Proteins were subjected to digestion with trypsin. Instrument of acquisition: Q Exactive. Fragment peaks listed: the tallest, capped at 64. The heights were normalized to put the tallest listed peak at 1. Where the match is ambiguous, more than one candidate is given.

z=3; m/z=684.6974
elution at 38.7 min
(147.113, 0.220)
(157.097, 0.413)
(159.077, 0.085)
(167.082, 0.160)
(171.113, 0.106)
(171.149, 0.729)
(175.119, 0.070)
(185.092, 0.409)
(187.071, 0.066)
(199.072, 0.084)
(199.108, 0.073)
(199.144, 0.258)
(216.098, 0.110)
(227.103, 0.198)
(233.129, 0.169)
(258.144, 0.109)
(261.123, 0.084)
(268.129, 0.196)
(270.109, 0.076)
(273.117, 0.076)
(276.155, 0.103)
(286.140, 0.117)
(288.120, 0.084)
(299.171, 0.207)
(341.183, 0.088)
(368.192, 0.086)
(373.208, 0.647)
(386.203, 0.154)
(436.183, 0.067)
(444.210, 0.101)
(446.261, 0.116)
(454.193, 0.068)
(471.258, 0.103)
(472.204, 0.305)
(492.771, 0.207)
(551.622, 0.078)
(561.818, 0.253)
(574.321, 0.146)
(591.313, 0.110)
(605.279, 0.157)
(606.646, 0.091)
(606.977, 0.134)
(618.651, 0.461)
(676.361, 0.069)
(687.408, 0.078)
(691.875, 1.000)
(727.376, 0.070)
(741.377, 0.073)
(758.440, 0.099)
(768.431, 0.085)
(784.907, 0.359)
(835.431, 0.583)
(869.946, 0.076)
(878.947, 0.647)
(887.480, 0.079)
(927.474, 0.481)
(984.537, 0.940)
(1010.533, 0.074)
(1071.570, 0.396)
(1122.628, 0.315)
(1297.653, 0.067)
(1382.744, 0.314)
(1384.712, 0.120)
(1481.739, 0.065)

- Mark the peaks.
  y1	147.11
y2	276.16
y3	373.21
y7	768.43
y10	1122.63
y10^2	561.82
y12	1382.74
y12^2	691.88
y14^2	784.91
y15^2	835.43
y16^2	878.95
y17^2	927.47
y17^3	618.65
b2	199.14
y2-H2O	258.14
y16-H2O^2	869.95
a2	171.15
int. PS-CO	157.10
int. TG	159.08
int. PS-H2O	167.08
int. PS	185.09
int. GE	187.07
int. PT	199.11
int. EP	227.10
int. PY-CO	233.13
int. PY	261.12
int. PST-H2O	268.13
int. TGE-H2O	270.11
int. PST	286.14
int. TGE	288.12
int. PSTGE	472.20

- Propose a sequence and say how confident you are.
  {"VVPSTGEPYPTRPANLPEK": "confident, 99%"}
Another precursor seems to contribute: LGQSPEAIQGIEK (2+), giving b2 171.11, b3 299.17, b4 386.20, y4 446.26, y5 574.32, y6 687.41, y7 758.44, y8 887.48, y9 984.54, y10 1071.57